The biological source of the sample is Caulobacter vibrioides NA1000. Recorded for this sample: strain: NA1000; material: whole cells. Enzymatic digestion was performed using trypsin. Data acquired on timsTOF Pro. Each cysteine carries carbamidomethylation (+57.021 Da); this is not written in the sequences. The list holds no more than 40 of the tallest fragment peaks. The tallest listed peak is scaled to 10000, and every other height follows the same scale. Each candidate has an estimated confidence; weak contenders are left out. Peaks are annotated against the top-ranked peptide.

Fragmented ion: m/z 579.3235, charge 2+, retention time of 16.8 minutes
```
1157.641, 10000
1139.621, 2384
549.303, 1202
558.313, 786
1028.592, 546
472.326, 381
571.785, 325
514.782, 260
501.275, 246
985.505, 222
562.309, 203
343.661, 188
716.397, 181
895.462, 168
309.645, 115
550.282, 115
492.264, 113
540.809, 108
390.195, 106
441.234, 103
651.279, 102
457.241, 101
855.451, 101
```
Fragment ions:
1157.641,p
1028.592,y8
472.326,y4
343.661,b5^2+
716.397,y6
895.462,b7-NH3
492.264,b8^2+
Putative peptide: ERREDLIAR
Match confidence: 0.90
Other candidates: none in contention
Elemental formula: C47H84N18O16 | Precursor error: +1.0 ppm | Intensity explained: 64% | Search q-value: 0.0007 | Source protein: N-acyl-L-amino acid amidohydrolase (CCNA_02540, A0A0H3C9C6) | Measured neutral mass: 1156.632 Da | Order not shown by the fragments: E4-D5, L6-A8